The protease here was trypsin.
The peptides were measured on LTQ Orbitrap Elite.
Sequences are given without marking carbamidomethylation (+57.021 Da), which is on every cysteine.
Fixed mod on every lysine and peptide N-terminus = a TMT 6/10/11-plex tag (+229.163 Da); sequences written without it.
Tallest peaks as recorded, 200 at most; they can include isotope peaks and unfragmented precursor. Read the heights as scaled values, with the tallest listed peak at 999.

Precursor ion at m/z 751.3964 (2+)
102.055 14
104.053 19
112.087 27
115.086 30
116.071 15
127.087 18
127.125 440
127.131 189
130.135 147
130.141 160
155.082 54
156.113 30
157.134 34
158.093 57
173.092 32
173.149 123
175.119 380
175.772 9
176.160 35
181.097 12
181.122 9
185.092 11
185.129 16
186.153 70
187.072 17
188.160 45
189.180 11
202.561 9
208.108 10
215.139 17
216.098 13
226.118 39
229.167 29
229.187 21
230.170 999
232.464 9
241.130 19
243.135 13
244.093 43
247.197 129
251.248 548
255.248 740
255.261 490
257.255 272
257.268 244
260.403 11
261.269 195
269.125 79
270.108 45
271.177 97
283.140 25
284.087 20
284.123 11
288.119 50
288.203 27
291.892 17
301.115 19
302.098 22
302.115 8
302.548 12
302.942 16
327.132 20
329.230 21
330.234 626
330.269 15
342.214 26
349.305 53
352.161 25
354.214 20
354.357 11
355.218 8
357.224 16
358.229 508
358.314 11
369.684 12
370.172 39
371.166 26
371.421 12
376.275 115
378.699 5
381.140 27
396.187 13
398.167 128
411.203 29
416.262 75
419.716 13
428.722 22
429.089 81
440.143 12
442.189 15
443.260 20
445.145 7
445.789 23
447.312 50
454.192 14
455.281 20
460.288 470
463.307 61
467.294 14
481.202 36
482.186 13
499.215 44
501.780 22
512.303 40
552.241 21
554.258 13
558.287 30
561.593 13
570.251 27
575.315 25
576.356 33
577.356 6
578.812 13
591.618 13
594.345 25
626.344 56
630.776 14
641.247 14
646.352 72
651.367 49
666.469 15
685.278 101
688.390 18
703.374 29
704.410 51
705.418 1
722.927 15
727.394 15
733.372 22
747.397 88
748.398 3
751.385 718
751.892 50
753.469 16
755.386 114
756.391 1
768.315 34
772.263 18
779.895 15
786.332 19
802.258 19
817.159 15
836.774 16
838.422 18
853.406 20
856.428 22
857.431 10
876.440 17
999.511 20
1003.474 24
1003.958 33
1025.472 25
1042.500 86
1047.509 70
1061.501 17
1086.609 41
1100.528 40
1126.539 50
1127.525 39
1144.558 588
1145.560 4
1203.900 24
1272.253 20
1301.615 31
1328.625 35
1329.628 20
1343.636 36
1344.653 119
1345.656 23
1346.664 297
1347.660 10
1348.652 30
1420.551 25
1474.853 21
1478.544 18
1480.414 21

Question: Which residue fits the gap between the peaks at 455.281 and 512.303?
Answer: The residue mass of glycine (G) is 57.021, which matches the gap of 57.022.

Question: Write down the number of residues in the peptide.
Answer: The peptide has 12 residues.

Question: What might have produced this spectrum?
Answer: QPGNETADTALR
Reliability: 99%
Other contenders: nothing close

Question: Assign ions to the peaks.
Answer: imm. E (102.055); imm. R-NH3 (112.087); reporter ion (127.125); reporter ion (127.131); reporter ion (130.135); reporter ion (130.141); y1-NH3 (158.093); y1 (175.119); intact tag (230.170); internal PGN (269.125); internal TAD-H2O (270.108); y2-NH3 (271.177); internal TAD (288.119); y2 (288.203); internal GNE (301.115); a1 (330.234); y3-NH3 (342.214); b1 (358.229); internal PGNE (398.167); y4-NH3 (443.260); b2 (455.281); y4 (460.288); internal PGNET (499.215); b3 (512.303); y5-NH3 (558.287); internal PGNETA (570.251); y5 (575.315); b4 (626.344); y6 (646.352); a5 (727.394); y7 (747.397); y7 13C (748.398); b5 (755.386); b5 13C (756.391); b6-H2O (838.422); b6 (856.428); b6 13C (857.431); y8 (876.440); b8-NH3 (1025.472); b8 (1042.500); y10 (1047.509); y11-NH3 (1127.525); y11 (1144.558); y11 13C (1145.560)